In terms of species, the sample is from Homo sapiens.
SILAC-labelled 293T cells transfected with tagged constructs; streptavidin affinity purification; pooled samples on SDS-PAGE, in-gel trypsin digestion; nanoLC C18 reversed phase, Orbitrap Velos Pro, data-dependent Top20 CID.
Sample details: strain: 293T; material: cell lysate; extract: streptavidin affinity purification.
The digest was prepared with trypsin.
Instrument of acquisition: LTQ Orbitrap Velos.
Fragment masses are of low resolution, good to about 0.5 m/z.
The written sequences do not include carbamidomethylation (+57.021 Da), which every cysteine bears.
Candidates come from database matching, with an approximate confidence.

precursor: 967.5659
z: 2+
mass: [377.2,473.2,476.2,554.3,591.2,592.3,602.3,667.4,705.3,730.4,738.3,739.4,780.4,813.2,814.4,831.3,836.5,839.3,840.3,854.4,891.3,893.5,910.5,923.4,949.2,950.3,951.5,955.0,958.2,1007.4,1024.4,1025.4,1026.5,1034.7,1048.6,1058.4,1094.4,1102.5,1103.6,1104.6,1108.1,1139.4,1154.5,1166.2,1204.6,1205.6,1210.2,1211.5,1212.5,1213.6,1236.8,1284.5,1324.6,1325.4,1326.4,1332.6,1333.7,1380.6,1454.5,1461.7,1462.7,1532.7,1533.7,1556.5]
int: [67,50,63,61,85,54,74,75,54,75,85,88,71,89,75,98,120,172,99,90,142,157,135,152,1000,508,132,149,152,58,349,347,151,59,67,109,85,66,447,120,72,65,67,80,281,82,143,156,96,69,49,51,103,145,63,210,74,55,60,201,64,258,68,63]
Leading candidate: CGAIAEQTPILLLFLLR[Label:13C(6)]
Estimated probability: 99%
Formula: C83[13C]6H150N22O23S
Precursor mass error: +0.3 ppm
Share of listed intensity explained: 33%
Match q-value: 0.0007
Species: Homo sapiens
Precursor neutral mass: 1933.117 Da
Fragment ions:
- 554.3: y4
- 667.4: y5
- 780.4: y6
- 893.5: y7
- 1103.6: y9
- 1204.6: y10
- 1332.6: y11
- 1461.7: y12
- 1532.7: y13
- 473.2: b5
- 831.3: b8
- 1154.5: b11
- 1380.6: b13
- 813.2: b8-H2O
- 1024.4: b10-NH3
- 1104.6: y9 13C
- 1205.6: y10 13C
- 1333.7: y11 13C
- 1462.7: y12 13C
- 1533.7: y13 13C